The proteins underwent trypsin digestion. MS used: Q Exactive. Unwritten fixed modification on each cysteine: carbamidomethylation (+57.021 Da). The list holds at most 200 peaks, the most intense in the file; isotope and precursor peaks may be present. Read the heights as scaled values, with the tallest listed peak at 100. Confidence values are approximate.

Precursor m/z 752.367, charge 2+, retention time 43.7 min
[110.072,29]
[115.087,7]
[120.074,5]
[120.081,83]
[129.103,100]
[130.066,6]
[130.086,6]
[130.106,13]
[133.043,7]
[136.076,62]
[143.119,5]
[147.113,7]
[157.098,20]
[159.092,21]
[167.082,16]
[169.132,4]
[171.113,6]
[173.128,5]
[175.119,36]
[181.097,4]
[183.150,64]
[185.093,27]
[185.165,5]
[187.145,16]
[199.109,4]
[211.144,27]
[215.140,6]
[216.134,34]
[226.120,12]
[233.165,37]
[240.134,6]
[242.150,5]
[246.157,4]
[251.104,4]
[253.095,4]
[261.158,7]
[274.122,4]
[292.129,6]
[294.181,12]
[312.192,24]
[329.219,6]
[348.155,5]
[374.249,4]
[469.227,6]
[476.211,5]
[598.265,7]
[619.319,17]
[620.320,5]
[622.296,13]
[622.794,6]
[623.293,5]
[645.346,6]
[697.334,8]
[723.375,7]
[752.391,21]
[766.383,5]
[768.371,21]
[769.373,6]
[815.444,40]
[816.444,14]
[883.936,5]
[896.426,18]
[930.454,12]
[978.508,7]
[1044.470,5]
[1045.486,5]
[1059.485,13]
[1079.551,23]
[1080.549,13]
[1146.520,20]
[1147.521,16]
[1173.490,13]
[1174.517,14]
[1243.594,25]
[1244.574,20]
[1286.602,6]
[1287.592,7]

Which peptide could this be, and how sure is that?
FLPSYQAVEYMR
ID confidence: high

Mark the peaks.
175.119 is y1, 469.227 is y3, 598.265 is y4, 697.334 is y5, 768.371 is y6, 896.426 is y7, 1059.485 is y8, 1146.520 is y9, 1243.594 is y10, 622.296 is y10²⁺, 261.158 is b2, 233.165 is a2, 348.155 is PSY internal, 476.211 is PSYQ internal, 120.081 is immonium F, 136.076 is immonium Y, 622.794 is y10²⁺ isotope, 623.293 is y10²⁺ 2nd isotope, 769.373 is y6 isotope, 1147.521 is y9 isotope